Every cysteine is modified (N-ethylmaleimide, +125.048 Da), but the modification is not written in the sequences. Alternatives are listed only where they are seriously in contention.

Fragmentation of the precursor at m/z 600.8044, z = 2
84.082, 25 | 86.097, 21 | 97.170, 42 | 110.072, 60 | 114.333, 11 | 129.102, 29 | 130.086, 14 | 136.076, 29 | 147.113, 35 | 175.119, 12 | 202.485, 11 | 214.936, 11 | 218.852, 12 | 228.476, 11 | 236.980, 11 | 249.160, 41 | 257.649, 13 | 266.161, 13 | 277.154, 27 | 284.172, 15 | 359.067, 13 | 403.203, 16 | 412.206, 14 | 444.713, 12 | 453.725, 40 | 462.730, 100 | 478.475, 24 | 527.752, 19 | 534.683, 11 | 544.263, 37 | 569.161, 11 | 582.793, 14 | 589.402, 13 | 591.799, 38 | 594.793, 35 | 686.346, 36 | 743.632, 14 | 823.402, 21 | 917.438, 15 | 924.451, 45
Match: LYTHSESVHK - 99%
Chemical formula: C53H81N15O17
Intensity explained: 71%
Backbone bonds with an ion: 6 of 9
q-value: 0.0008
Source protein: Uncharacterized protein, isoform A (Dmel\CG8001, Q9W091)
Matched peaks: imm K-NH3 84.08, imm L/I 86.10, imm H 110.07, y1-H2O 129.10, y1-NH3 130.09, imm Y 136.08, y1 147.11, a2 249.16, y2-H2O 266.16, b2 277.15, y2 284.17, y7-H2O^2 403.20, y7^2 412.21, y8-H2O^2 453.73, y8^2 462.73, b9^2 527.75, y9^2 544.26, p-H2O^2 591.80, y6 686.35, y7 823.40, b8 917.44, y8 924.45

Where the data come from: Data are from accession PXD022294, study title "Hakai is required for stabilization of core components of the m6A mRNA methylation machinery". Sample species: Drosophila melanogaster. Sample conditions: strain: S2R+; material: cells; genotype: control knockdown (lacZ dsRNA). Digestion was done with trypsin. Tandem mass spectra were obtained on Q Exactive Plus by means of HCD fragmentation.